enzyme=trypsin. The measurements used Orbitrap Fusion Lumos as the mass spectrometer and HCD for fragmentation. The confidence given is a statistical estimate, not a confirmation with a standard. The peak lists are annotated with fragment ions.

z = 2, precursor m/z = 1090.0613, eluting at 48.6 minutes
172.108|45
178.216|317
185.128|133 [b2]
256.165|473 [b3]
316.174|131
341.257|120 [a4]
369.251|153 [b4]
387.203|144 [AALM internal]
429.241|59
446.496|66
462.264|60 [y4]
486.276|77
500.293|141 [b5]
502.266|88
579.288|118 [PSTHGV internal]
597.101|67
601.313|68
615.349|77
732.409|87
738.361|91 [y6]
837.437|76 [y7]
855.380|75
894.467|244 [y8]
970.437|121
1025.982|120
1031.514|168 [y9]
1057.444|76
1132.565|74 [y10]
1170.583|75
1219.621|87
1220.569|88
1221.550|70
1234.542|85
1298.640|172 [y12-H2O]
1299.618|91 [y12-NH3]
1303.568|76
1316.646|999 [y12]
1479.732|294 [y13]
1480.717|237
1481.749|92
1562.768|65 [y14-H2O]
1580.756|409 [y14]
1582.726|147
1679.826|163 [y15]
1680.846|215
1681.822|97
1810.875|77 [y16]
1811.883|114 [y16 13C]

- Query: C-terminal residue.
  Lysine, written K.

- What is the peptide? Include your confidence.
  * LAALMVTYPSTHGVFEDSIK 0.99

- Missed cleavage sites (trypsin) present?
  There are none.

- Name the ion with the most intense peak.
  For m/z 1316.646, the assignment is y12: the last 12 residues (PSTHGVFEDSIK), charge 1+.

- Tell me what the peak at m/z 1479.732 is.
  The peak at m/z 1479.732 is assigned to y13, which represents the last 13 residues (YPSTHGVFEDSIK), charge 1+.

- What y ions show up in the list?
  y4, y6, y7, y8, y9, y10, y12, y13, y14, y15 and y16.